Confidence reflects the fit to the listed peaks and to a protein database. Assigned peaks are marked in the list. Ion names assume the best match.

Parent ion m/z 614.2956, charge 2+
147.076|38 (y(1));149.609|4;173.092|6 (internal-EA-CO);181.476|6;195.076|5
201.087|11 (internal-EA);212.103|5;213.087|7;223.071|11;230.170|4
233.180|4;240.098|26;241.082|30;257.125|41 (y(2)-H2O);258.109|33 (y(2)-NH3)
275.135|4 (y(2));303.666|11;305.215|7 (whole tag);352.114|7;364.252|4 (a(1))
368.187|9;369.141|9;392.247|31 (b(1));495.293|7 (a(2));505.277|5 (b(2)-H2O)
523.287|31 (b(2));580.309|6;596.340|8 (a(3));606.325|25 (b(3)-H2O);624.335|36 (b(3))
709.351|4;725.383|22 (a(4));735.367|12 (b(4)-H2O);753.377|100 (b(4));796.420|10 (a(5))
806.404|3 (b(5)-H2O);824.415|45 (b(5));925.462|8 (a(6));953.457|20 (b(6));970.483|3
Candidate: (+304.21)-SMTEAEQQ
Probability correct: 99%
Modified residues: a TMTpro tag on the N-terminus
Molecular formula: C43[13C]7H83N11[15N]2O20S
Calculated monoisotopic mass: 1226.5774 Da
Share of listed intensity explained: 77%
Cleavages seen: 7 of 7
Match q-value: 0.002
Observed mass: 1226.577 Da
Specificity: one end was not made by the enzyme
Residues whose order the peaks leave open: none

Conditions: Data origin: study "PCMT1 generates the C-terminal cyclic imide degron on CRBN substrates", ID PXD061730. Species in the dataset: Homo sapiens and Mus musculus. Sample details: run type: fraction series; material: hippocampus; tmt channels: wild type and Crbn knockout mice (4 each); fraction: 4. Proteins were cut into peptides with trypsin. Instrument used: Orbitrap Eclipse. Fragmentation used: HCD.